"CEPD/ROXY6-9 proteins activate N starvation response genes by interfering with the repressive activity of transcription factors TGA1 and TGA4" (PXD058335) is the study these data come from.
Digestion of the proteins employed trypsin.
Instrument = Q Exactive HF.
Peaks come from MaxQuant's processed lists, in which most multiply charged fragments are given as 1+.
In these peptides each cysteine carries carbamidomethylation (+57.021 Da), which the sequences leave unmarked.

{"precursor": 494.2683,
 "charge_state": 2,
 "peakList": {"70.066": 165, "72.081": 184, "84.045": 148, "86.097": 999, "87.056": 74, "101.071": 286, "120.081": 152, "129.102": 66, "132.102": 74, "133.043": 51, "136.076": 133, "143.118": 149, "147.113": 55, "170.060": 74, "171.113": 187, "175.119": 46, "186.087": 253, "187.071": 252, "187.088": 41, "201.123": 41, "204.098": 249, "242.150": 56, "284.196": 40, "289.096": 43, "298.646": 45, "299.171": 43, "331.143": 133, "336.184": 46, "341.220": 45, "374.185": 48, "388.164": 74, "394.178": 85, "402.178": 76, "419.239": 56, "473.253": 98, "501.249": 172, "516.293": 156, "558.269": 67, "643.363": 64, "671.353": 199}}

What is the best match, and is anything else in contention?
VACGIIGLQG (near certain)

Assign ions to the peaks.
Imm-V at 72.08, Imm-Q-NH3 at 84.05, Imm-L/I at 86.10, Imm-Q at 101.07, Imm-C(cam) at 133.04, a2 at 143.12, b2 at 171.11, y2-H2O at 186.09, y2-NH3 at 187.07, y2 at 204.10, internal LQ at 242.15, internal GII at 284.20, internal ACG at 289.10, y3-H2O at 299.17, b3 at 331.14, internal GIIG at 341.22, b4 at 388.16, internal ACGI at 402.18, a5 at 473.25, b5 at 501.25, a7 at 643.36, b7 at 671.35